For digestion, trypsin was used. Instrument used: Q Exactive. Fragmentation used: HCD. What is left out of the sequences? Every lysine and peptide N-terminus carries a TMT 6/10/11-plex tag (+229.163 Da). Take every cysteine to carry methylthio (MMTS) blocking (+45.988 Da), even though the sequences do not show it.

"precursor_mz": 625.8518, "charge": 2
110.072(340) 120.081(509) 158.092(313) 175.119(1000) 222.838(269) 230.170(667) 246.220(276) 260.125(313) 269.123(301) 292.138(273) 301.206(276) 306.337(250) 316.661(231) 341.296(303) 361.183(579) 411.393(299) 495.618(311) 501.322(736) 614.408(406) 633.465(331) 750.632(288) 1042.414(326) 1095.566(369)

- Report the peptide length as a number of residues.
  9 amino acid residues.

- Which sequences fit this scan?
  ATVLFEGER - near certain, 98%

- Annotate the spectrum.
  175.12 y1 | 361.18 y3 | 301.21 b1 | 501.32 b3 | 614.41 b4 | 158.09 y1-NH3 | 120.08 imm(F) | 230.17 cleaved tag